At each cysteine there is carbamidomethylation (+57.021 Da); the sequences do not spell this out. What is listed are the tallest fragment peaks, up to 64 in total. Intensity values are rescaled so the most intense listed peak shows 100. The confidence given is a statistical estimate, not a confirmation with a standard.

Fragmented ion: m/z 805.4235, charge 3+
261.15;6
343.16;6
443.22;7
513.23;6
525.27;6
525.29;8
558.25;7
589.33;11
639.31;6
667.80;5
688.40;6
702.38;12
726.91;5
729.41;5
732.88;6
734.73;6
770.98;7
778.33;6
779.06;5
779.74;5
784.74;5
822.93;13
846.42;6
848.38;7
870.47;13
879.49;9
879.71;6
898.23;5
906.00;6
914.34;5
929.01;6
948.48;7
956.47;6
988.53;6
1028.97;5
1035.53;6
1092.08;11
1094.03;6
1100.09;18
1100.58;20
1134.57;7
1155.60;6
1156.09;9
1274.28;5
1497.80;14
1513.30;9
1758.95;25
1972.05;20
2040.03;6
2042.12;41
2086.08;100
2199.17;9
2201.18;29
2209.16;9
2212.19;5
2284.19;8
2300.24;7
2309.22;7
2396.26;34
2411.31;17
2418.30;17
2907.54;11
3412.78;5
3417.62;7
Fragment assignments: {"y2 +NK": 261.15, "y5 +TNL": 589.33, "y6 +V": 688.40, "y12": 1497.80, "y13 2+ +F": 822.93, "y14 2+ +L": 879.49, "y15 2+ +V": 929.01, "y16 +D": 1972.05, "y17 +N": 2086.08, "y18 +L": 2199.17, "y18 2+": 1100.09, "y19 +T": 2300.24, "b4": 443.22, "b5 +D": 558.25, "b19 2+": 1134.57, "y9-NH3 2+": 525.29, "y14-H2O 2+": 870.47, "b6-H2O": 639.31}
Suggested sequence: NTLNDVLFFHFLQHVTNLNK, 0.95
Modified residues: none; Precursor error: -2.3 ppm; Share of listed intensity explained: 38%; Bonds covered: 12 of 19; Species: Mus musculus; Measured neutral mass: 2413.249 Da; Residues the ladder does not order: F9-H14, T16-L18

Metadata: Organism of origin: Mus musculus. Sample conditions: material: sperm from caudal epididymis; time: 8 weeks old; multiplexed genotypes: Tmem232 knockout and wild type. Peptides were produced with trypsin as the protease. Measurements were performed with timsTOF Pro as the instrument. Note that fragments of known charge are reported as if singly charged.